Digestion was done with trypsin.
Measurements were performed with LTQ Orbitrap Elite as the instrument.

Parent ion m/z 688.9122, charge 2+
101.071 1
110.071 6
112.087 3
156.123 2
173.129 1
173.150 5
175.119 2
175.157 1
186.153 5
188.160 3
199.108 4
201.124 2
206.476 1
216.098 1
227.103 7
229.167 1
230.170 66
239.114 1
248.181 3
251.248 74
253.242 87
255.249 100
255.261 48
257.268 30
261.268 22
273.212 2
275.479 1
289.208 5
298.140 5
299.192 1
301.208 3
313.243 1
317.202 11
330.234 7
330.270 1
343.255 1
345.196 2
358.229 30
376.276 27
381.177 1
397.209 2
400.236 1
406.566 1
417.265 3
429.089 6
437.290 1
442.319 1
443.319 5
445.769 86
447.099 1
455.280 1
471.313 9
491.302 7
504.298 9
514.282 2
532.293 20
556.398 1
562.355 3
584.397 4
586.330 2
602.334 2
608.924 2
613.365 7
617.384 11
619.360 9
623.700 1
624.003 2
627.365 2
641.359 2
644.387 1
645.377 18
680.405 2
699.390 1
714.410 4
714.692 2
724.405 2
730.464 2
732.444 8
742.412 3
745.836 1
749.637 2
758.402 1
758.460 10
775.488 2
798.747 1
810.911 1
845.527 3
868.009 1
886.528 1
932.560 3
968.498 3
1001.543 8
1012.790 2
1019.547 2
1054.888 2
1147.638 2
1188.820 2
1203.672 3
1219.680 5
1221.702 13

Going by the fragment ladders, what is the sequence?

The precursor's neutral mass is 1375.810 Da, given m/z 688.9122 and charge 2+.

y fragments, read from the C-terminus, starting with one water and one proton (19.018):
y1 376.276: +357.258 = K(+229.16)
y2 491.302: +115.026 = D
y3 619.360: +128.058 = Q
y4 732.444: +113.084 = L/I
y5 845.527: +113.083 = L/I
y6 932.560: +87.033 = S
Going from the last y ion to the whole peptide (MH+): 444.26 = possibly N + T, or Q + S, after taking off the terminal +229.16

We read the b series from the N-terminus, starting from a proton (1.007):
b1 317.202: +316.195 = S with the terminal +229.16
b3 532.293: +215.091 = possibly N + T, or Q + S
b4 645.377: +113.084 = L/I
b5 758.460: +113.083 = L/I
b7 1001.543: +243.083 = possibly D + Q, or E + N, or G + W
Last b ion to whole peptide (MH+, less water): 357.26 = K(+229.16)

From b 317.202, y 932.560 and the neutral mass: 128.06 = Q

Record: peptide [TMT6plex]-SQSLLQDK[TMT6plex], matched; mass 1375.808 Da, calculated. The ladders do not distinguish L from I.

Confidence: 99%
Fragment assignments: imm Q = 101.071; tag ion = 230.170; a1 = 289.208; b1 = 317.202; y1 = 376.276; a2 = 417.265; y2 = 491.302; a3 = 504.298; b3-H2O = 514.282; b3 = 532.293; y3-NH3 = 602.334; a4 = 617.384; y3 = 619.360; b4-H2O = 627.365; b4 = 645.377; a5 = 730.464; y4 = 732.444; b5 = 758.460; y5 = 845.527; y6 = 932.560; b7 = 1001.543